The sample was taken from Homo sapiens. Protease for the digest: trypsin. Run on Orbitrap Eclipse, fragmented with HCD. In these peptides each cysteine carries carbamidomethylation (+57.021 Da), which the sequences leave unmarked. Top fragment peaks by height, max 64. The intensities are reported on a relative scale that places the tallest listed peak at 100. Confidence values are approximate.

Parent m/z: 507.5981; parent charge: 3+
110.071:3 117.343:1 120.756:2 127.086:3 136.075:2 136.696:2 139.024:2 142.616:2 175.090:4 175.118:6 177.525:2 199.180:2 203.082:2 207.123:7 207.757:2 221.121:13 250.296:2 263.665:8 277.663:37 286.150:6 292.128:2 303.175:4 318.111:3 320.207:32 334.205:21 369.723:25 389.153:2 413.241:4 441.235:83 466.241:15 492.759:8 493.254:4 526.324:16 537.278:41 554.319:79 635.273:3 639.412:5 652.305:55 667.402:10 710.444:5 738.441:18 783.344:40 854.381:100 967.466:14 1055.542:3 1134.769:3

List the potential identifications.
RFHLIAMDAYQR
ID confidence: very high

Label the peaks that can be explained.
y1 at 175.118, y2 at 303.175, y3 at 466.241, y4 at 537.278, y5 at 652.305, y6 at 783.344, y7 at 854.381, y8 at 967.466, b3 at 441.235, b3++ at 221.121, b4 at 554.319, b4++ at 277.663, b5 at 667.402, b5++ at 334.205, b6 at 738.441, b6++ at 369.723, b8++ at 492.759, b9 at 1055.542, y2-NH3 at 286.150, y5-NH3 at 635.273, a3 at 413.241, a4 at 526.324, a5 at 639.412, a6 at 710.444, int(YQ) at 292.128, int(AMD) at 318.111, immonium H at 110.071, immonium Y at 136.075

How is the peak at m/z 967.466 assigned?
mz=967.466; ion=y8; description=the last 8 residues (IAMDAYQR), charge 1+

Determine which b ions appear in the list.
b3, b4, b5, b6, b8 and b9.